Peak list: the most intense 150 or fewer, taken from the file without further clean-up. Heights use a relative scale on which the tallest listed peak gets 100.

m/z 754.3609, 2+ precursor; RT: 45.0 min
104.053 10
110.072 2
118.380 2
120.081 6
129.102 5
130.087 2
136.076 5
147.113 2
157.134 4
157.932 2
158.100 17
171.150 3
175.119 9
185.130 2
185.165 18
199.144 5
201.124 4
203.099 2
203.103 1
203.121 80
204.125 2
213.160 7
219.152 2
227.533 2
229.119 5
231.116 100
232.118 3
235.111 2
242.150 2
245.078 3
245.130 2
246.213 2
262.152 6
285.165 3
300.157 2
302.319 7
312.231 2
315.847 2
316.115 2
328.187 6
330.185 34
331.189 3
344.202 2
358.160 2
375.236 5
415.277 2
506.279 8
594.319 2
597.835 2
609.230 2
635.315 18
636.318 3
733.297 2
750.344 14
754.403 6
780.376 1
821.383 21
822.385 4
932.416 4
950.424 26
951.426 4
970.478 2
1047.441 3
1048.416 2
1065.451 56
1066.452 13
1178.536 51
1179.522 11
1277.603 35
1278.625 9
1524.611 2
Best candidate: MVVLDEADEMLSR (prob. 0.99)
Mods: none
Chemical formula: C62H106N16O23S2
Error: +0.9 ppm
Intensity explained: 83%
Precursor neutral mass: 1506.707 Da
Ions assigned:
mz,ion
104.053,immonium M
171.150,internal VV-CO
175.119,y1
185.165,internal VL-CO
199.144,internal VV
201.124,internal LS
203.121,a2
204.125,a2 isotope
213.160,internal VL
229.119,internal LD
231.116,b2
232.118,b2 isotope
245.078,internal DE
245.130,internal ML
262.152,y2
316.115,internal DEA
328.187,internal VLD
330.185,b3
331.189,b3 isotope
358.160,internal LDE
375.236,y3
506.279,y4
635.315,y5
636.318,y5 isotope
750.344,y6
821.383,y7
822.385,y7 isotope
932.416,y8-H2O
950.424,y8
951.426,y8 isotope
1047.441,y9-H2O
1048.416,y9-NH3
1065.451,y9
1066.452,y9 isotope
1178.536,y10
1277.603,y11

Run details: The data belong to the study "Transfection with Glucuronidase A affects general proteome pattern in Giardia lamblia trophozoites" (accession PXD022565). Taxon: Giardia duodenalis assemblage B. The sample: strain: WBC6; material: trophozoites; genotype: wild type (untransfected); medium: modified TYI-S-33. Peptides were generated by digestion with trypsin. Fragmentation was carried out by HCD, with Q Exactive HF as the instrument.